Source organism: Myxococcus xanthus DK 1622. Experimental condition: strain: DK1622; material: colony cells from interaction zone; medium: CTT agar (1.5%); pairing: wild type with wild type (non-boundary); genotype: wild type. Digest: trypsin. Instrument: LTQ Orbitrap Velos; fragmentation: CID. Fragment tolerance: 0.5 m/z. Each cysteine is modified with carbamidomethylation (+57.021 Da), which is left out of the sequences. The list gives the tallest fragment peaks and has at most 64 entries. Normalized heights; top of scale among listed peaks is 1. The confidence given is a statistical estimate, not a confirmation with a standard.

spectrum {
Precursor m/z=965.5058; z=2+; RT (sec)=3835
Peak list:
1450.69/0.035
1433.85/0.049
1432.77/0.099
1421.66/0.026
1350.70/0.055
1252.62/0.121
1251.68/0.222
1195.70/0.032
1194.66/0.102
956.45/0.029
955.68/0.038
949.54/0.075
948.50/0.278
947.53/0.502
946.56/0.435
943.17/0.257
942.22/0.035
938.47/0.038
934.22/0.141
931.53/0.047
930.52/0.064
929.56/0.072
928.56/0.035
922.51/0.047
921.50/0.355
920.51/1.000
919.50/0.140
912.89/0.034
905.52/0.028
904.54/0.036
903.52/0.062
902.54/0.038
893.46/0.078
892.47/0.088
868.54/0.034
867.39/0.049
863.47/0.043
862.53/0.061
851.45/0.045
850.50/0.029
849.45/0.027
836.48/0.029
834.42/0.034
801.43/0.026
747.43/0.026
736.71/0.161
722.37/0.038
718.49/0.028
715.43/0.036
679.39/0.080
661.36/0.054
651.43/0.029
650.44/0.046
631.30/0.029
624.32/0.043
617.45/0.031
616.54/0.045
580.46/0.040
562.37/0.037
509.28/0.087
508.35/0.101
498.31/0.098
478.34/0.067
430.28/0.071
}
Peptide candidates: {"HTDILVGPGATGLAEPPER": 0.90}
Modifications: none | Molecular formula: C84H136N24O28 | Error: +0.8 ppm | Matched intensity: 19% | From protein: TolB protein protein (MXAN_2422, Q1D9N1)
Annotation: 498.31 is y4, 562.37 is b5-H2O, 580.46 is b5, 661.36 is b6-H2O, 679.39 is b6, 718.49 is b7-H2O, 850.50 is y8-H2O, 851.45 is y8-NH3, 862.53 is a9, 868.54 is y8, 1194.66 is y12, 1195.70 is y12+i, 1251.68 is y13, 1252.62 is y13+i, 1350.70 is y14, 1432.77 is b15, 1433.85 is b15+i